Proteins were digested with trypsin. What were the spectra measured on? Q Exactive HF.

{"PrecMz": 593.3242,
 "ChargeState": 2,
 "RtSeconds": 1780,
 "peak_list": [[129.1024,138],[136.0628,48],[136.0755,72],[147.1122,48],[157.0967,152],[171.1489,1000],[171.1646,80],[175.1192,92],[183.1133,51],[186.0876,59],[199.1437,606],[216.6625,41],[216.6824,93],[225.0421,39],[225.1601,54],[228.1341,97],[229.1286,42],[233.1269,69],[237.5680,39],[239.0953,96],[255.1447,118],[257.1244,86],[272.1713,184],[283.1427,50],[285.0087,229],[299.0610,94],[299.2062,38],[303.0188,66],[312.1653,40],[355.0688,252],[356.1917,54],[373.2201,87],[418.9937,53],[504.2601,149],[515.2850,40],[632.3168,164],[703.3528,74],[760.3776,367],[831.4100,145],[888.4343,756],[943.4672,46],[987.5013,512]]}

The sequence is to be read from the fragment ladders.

Precursor (2+) at m/z 593.3242: neutral mass 1184.634 Da.

y ladder, read from the C-terminal end, beginning with water plus a proton (19.018):
y1 175.1192: +156.1014 = R
y2 272.1713: +97.0521 = P
y3 373.2201: +101.0488 = T
y4 504.2601: +131.0400 = M
y5 632.3168: +128.0567 = Q
y6 703.3528: +71.0360 = A
y7 760.3776: +57.0248 = G
y8 831.4100: +71.0324 = A
y9 888.4343: +57.0243 = G
y10 987.5013: +99.0670 = V
From the last y ion up to MH+: 198.14 = a mass that would fit V + V

These singly charged ions give only part of the sequence: <gap 198.14>VGAGAQMTPR.

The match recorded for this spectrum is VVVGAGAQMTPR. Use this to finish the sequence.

198.14 = VV (calculated 198.137)
The whole peptide comes to 1184.634 Da, against 1184.634 measured.

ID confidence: 0.99
Assigned peaks:
129.1024 internal-VG-CO
157.0967 internal-VG
171.1489 a2
175.1192 y1
186.0876 internal-GAG
199.1437 b2
228.1341 internal-VGA
255.1447 y2-NH3
257.1244 internal-GAQ
272.1713 y2
356.1917 y3-NH3
373.2201 y3
504.2601 y4
632.3168 y5
703.3528 y6
760.3776 y7
831.4100 y8
888.4343 y9
987.5013 y10